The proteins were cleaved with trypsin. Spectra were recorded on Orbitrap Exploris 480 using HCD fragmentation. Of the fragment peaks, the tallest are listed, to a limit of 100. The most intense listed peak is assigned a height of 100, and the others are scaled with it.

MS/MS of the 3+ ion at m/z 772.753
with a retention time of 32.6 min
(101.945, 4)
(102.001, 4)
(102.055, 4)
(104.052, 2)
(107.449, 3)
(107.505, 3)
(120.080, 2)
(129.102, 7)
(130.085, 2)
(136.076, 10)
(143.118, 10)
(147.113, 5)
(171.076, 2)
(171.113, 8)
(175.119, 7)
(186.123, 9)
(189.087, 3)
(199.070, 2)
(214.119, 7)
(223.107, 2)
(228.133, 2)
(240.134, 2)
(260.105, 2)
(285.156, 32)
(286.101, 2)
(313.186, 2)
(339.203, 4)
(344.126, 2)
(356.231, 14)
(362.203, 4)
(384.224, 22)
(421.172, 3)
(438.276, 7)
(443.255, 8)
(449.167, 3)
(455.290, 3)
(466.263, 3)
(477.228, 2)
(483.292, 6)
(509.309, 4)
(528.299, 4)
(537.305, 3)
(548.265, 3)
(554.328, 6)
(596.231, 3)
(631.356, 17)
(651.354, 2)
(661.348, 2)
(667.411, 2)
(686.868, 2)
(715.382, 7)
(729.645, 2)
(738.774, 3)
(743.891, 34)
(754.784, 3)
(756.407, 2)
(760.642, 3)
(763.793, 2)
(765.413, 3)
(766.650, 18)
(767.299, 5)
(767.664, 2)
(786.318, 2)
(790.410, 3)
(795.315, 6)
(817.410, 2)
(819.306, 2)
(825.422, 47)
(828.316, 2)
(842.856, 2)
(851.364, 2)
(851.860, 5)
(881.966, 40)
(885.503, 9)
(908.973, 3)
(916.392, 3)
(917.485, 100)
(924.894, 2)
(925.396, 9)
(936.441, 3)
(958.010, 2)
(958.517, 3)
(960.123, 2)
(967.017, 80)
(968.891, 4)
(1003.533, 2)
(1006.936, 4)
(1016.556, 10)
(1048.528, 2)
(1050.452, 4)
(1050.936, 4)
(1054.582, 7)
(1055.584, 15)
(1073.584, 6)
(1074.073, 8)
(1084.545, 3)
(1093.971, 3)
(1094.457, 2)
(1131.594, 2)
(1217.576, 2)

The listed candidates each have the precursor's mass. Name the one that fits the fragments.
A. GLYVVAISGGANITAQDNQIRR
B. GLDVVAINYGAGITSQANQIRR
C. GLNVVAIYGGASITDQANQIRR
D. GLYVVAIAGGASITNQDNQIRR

Chosen: C (GLNVVAIYGGASITDQANQIRR). Matched b and y fragment ions: 3 for A, 6 for B, 18 for C and 3 for D.

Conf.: 99%
Annotation:
175.119: y1+
885.503: y7+
443.255: y7++
651.354: y11++
686.868: y12++
715.382: y13++
743.891: y14++
825.422: y15++
881.966: y16++
917.485: y17++
967.017: y18++
1016.556: y19++
171.113: b2+
285.156: b3+
384.224: b4+
483.292: b5+
554.328: b6+
667.411: b7+
1084.545: y9-NH3+
908.973: y17-NH3++
958.010: y18-H2O++
466.263: b5-NH3+
537.305: b6-NH3+
143.118: a2+
356.231: a4+
186.123: internal-NV-CO
214.119: internal-NV
228.133: internal-LN
313.186: internal-NVV
136.076: imm Y
958.517: y18-H2O++ isotope